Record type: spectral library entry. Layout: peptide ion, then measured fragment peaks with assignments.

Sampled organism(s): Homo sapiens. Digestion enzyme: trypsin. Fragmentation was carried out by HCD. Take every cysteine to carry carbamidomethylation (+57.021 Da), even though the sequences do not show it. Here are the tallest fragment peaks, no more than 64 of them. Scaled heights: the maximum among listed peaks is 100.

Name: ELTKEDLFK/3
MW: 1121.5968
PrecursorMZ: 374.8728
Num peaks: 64
84.045 21 immonium E-H2O
84.081 40 immonium K-NH3
86.097 100 immonium L/I
88.040 5 immonium D
102.055 17 a1
104.053 3
110.071 9
116.071 7
120.081 73 immonium F
129.065 5
129.102 88 y1-H2O
130.086 20 y1-NH3
131.118 5
136.076 10
141.066 5
141.102 3
147.112 41 y1
157.097 5
172.071 4
174.054 4
175.119 6
197.128 40
201.123 3
204.134 7 y3 2+
211.107 2
212.139 3 internal-TK-H2O
215.139 7 a2
221.127 10
225.123 8 b2-H2O
230.149 8 internal-TK
233.164 12 internal-LF-CO
243.108 4
243.133 3 b2
245.076 3 internal-ED
249.159 2
260.197 5
261.158 3 internal-LF
276.170 3 y2-H2O
293.150 6
294.180 21 y2
326.170 4 y5 2+
351.202 3
381.705 6 y6-NH3 2+
390.217 7 y6 2+
407.263 7 y3
428.248 3
431.736 7 y7-H2O 2+
439.215 3
440.740 10 y7 2+
446.259 4
448.232 5
458.219 2
480.244 3
487.734 4
489.263 4
522.293 6 y4
543.277 2
585.295 6
593.328 9
633.319 5 y5-H2O
636.333 10
651.330 14 y5
680.315 3
698.333 7 b6-H2O
Chance of being right: 0.99

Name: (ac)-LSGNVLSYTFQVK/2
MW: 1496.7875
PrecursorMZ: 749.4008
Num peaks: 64
110.071 5
120.080 6 immonium F
128.107 100 a1
130.086 4 y1-NH3
147.112 7 y1
169.134 8
172.072 5 internal-GN
187.145 4
197.127 7
201.123 4 internal-LS
207.111 6
215.102 9
215.139 25 a2
225.123 33 b2-H2O
243.133 24 b2
246.182 10 y2
259.103 5 internal-SGN
264.134 5
271.141 8 internal-GNV
276.135 6 internal-FQ
282.145 16 b3-H2O
286.140 10
300.156 14 b3
352.150 7 internal-SYT
356.227 7 y3-H2O
357.211 7 y3-NH3
358.172 4 internal-SGNV
369.175 10
374.240 17 y3
377.181 9 internal-TFQ
386.204 14 a4
396.185 10 b4-H2O
414.198 69 b4
435.261 5
468.245 8
481.209 7
485.270 10 a5
495.258 7 b5-H2O
496.238 5 b5-NH3
513.266 47 b5
521.309 15 y4
581.331 5
622.356 21 y5
626.344 4 b6
627.278 5
740.357 4
785.420 28 y6
839.448 5
855.436 4
869.518 14
872.451 90 y7
892.633 5
985.534 93 y8
995.510 6
1084.601 21 y9
1094.591 5
1198.667 6
1199.608 4
1238.641 9 y11-NH3
1255.667 29 y11
1325.676 4 y12-NH3
1342.692 14 y12
1409.768 7
1410.787 9
Chance of being right: 0.99

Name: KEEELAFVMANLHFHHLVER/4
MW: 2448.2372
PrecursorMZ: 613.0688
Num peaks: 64
110.072 9 immonium H
120.082 53 immonium F
129.103 7
155.119 4
175.120 9 y1
186.089 3 internal-AN
203.123 3
219.151 6 internal-FV-CO
247.147 3 internal-FV
251.153 3 internal-LH
258.146 3 b2
259.094 3 internal-EE
285.137 4 internal-HF
304.163 4 y2
317.129 6 internal-MAN
327.192 7 y5 2+
403.232 9 y3
424.214 3 b7 2+
458.248 5 y11 3+
469.257 3 y7 2+
473.751 3 b8 2+
501.930 9 y12 3+
502.264 11 y12 3+ 13C
516.234 8 b4
516.317 14 y4
534.954 4 y13 3+
537.787 22 y8 2+
539.280 5
567.273 4
583.305 3
584.311 3
594.331 10 y9 2+
601.323 3 a5
611.309 3 b5-H2O
629.318 17 b5
642.836 4 y10-NH3 2+
651.351 24 y10 2+
653.377 19 y5
672.360 5 a6
678.359 5 y11-NH3 2+
682.344 5 b6-H2O
683.340 5
686.870 63 y11 2+
692.355 5
700.356 54 b6
714.342 4
743.879 8 y12-NH3 2+
752.390 100 y12 2+
790.436 25 y6
793.427 4
801.925 26 y13 2+
802.425 33 y13 2+ 13C
819.428 5 a7
829.414 6 b7-H2O
847.425 60 b7
851.406 3
875.459 12 y14 2+
910.973 3 y15 2+
911.478 5 y15 2+ 13C
937.506 21 y7
946.494 25 b8
1074.567 13 y8
1076.589 3
1077.541 4 b9
Chance of being right: 0.99